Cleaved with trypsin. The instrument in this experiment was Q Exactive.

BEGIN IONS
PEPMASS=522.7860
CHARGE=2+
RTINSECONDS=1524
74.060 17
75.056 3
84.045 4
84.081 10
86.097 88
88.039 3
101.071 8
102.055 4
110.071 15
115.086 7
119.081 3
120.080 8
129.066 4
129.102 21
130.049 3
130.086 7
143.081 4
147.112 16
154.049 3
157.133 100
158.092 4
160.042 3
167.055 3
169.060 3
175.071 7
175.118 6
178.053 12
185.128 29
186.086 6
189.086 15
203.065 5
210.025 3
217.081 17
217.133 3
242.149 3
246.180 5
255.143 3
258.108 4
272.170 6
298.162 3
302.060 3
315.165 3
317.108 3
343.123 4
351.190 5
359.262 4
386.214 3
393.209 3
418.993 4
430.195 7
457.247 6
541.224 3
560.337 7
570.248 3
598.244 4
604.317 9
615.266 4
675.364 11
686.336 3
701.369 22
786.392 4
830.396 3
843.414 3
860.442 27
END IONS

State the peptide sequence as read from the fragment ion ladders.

Precursor record: m/z 522.7860 | charge 2+ | neutral mass 1043.557 Da.

y ions in order from the C-terminus, measured from water plus a proton (19.018):
y1 147.112: +128.094 = K
y2 246.180: +99.068 = V
y3 359.262: +113.082 = L/I
y5 560.337: +201.075 = a gap that may be N + S (this step gives no order)
y6 675.364: +115.027 = D
y8 860.442: +185.078 = a gap that may be A + N, or G + Q (this step gives no order)
Remainder from the last y ion to MH+: 184.12 = a gap that may be A + L/I (this step gives no order)

b-ion series, N-terminus onward, starting at 1.007 (a proton):
b2 185.128: +184.121 = a gap that may be A + L/I (this step gives no order)
b3 242.149: +57.021 = G

From b 242.149, y 675.364 and the neutral mass: 128.06 = Q

Putting the steps together: [184.121 Da]GQD[201.075 Da]LVK. This is not a full sequence. Mass does not tell L from I, so L stands for either.

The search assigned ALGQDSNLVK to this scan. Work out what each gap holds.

Gap 184.121 -> AL (184.121)
Gap 201.075 -> SN (201.075)
Whole peptide: calculated 1043.561 Da, measured 1043.557.

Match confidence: 0.99
Peak annotations:
- a2, 157.133
- imm L/I, 86.097
- b2, 185.128
- y8, 860.442
- y1-H2O, 129.102
- y1, 147.112
- y6, 675.364
- imm K-NH3, 84.081
- imm Q, 101.071
- y5, 560.337
- DS-CO internal, 175.071
- y1-NH3, 130.086
- GQ internal, 186.086
- y2, 246.180
- DS internal, 203.065
- imm Q-NH3, 84.045
- GQ-CO internal, 158.092
- y3, 359.262
- y7-NH3, 786.392
- SNL internal, 315.165
- y8-NH3, 843.414
- DSN internal, 317.108
- y7-H2O^2, 393.209
- imm D, 88.039
- b3, 242.149
Likely also present: SEEPFANPR (2+, m/z 523.75): y1 175.118, b2 217.081, y2 272.170, y3 386.214, y4 457.247, y5 604.317, y6 701.369